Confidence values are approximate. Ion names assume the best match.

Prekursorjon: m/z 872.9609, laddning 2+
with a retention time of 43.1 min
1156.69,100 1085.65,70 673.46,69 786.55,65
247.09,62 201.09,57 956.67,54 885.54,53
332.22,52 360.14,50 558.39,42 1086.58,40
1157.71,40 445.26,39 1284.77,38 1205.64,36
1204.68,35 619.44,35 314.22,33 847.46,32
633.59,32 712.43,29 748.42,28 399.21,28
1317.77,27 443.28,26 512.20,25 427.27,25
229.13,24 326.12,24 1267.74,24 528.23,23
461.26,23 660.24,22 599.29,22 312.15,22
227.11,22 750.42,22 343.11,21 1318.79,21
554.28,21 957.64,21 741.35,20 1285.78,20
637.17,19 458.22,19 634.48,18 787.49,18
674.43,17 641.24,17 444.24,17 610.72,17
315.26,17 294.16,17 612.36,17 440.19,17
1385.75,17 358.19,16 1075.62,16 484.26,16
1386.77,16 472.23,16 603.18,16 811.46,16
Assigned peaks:
* 229.13 = b2-18
* 247.09 = b2
* 314.22 = y3-18
* 332.22 = y3 or a3
* 360.14 = b3
* 427.27 = y4-18
* 443.28 = b4-18 or y8^2
* 445.26 = y4
* 461.26 = b4
* 558.39 = y5
* 660.24 = b6
* 673.46 = y6
* 674.43 = y6+i
* 750.42 = y14^2
* 786.55 = y7
* 787.49 = y7+i
* 885.54 = y8
* 956.67 = y9
* 957.64 = y9+i
* 1085.65 = y10
* 1086.58 = y10+i
* 1156.69 = y11
* 1157.71 = y11+i
* 1267.74 = y12-17
* 1284.77 = y12
* 1285.78 = y12+i
* 1385.75 = y13
* 1386.77 = y13+i
Putative IDs:
1. MDLTQAEAVIDIINAK | 99%
Chemical formula: C75H129N19O26S
Theoretical neutral mass: 1743.9077 Da
Error: -0.3 ppm
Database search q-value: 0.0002
Stretches of unproven order: M1-D2, I13-K16

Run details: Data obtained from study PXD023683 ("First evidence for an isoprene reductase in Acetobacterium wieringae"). Experimental condition: organism: enrichment culture (Acetobacterium wieringae and Comamonas sp.); material: cells; medium: H2/bicarbonate minimal medium; treatment: isoprene; time: 10 days. Peptides were produced with trypsin as the protease. Peptides were fragmented with HCD and the spectra were recorded on Orbitrap Fusion Lumos. Fragment masses are of low resolution, good to about 0.5 m/z.